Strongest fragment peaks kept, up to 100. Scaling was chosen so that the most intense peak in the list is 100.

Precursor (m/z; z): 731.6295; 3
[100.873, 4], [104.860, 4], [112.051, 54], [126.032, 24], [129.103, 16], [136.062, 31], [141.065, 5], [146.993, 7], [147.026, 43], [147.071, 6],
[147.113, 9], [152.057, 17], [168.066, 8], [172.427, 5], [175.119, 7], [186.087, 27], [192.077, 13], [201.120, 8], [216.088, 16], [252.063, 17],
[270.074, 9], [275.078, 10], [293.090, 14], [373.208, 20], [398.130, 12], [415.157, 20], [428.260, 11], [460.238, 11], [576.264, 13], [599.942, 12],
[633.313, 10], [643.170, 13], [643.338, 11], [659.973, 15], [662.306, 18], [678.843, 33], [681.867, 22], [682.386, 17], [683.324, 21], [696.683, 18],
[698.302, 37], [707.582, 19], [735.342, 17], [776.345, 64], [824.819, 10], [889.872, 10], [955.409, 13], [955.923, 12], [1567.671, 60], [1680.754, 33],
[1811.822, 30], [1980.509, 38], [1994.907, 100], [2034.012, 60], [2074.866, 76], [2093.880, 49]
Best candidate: ANNDIGKS[+79.9663]QES[+79.9663]INSDSPEK
Assignment confidence: 0.90
Mods: phosphorylation on S8 and phosphorylation on S11
Formula: C81H135N25O42P2
Error: -0.2 ppm
Intensity explained: 26%
Bonds covered: 7 of 18
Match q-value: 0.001
Fragment matches:
- y7, 776.345
- y14-H3PO4, 1567.671
- y15-H3PO4, 1680.754
- b2, 186.087
- b4, 415.157
- y3, 373.208
- y6, 662.306
- y1-H2O, 129.103
- y17-H3PO4 2+, 955.409
- b4-NH3, 398.130
- y4, 460.238
- y15 2+, 889.872
- y14-NH3 2+, 824.819
- y1, 147.113

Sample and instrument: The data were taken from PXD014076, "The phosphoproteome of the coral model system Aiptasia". The sample was taken from Exaiptasia diaphana. The protein sample was treated with trypsin for digestion. Peaks come from MaxQuant's processed lists, in which most multiply charged fragments are given as 1+.